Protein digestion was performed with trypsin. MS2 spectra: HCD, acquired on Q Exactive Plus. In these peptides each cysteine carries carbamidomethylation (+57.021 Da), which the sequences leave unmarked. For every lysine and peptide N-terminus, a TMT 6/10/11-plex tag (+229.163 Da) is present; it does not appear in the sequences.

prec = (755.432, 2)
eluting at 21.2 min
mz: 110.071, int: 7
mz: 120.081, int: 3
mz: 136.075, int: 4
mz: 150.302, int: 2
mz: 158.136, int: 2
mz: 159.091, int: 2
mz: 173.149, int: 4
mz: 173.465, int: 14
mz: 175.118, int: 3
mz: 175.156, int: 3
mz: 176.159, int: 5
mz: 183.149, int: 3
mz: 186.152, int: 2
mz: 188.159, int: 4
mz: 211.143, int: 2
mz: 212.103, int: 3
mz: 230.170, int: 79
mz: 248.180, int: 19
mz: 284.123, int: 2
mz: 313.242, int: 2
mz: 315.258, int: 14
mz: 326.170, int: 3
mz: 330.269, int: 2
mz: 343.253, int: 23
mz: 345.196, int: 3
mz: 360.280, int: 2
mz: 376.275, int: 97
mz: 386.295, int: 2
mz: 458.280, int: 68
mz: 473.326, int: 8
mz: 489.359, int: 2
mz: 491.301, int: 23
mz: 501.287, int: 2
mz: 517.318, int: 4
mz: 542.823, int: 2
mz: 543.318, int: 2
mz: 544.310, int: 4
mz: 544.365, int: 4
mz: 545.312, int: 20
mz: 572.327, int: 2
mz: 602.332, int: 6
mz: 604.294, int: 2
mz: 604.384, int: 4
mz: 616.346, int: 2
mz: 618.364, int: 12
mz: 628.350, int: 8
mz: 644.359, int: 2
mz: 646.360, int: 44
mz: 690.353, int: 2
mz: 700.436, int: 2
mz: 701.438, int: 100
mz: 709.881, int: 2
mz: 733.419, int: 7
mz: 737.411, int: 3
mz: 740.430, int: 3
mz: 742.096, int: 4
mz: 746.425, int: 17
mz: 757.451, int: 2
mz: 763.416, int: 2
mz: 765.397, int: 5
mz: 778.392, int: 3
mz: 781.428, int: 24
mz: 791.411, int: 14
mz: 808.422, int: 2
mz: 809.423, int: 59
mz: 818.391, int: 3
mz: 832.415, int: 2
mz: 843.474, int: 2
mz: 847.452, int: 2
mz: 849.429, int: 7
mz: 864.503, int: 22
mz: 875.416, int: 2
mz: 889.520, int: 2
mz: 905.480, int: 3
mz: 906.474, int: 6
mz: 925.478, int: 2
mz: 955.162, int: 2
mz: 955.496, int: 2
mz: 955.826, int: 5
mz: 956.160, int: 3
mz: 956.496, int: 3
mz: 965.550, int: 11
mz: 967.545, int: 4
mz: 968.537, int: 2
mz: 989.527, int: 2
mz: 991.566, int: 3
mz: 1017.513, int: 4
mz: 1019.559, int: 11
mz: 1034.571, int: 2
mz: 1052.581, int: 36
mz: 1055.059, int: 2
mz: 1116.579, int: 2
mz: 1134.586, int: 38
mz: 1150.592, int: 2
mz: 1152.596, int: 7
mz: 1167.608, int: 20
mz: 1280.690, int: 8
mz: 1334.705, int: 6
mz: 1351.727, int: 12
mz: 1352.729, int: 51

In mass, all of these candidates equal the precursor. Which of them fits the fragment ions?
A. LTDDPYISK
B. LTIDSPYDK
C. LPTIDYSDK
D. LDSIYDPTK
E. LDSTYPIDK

E, that is, LDSTYPIDK. b and y ions that find a matching peak: 4 for A, 6 for B, 6 for C, 8 for D and 16 for E.

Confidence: 99%
Fragment annotation: immonium Y at 136.075 | int. PI-28 at 183.149 | int. PI at 211.143 | tag ion at 230.170 | a1 at 315.258 | int. PID at 326.170 | b1 at 343.253 | y1 at 376.275 | b2 at 458.280 | y2 at 491.301 | a3 at 517.318 | b3 at 545.312 | y3 at 604.384 | a4 at 618.364 | b4-18 at 628.350 | b4 at 646.360 | y4 at 701.438 | prec-18^2+ at 746.425 | a5 at 781.428 | b5-18 at 791.411 | b5 at 809.423 | y5 at 864.503 | b6 at 906.474 | y6 at 965.550 | a7 at 991.566 | b7 at 1019.559 | y7-18 at 1034.571 | y7 at 1052.581 | b8-18 at 1116.579 | b8 at 1134.586 | y8 at 1167.608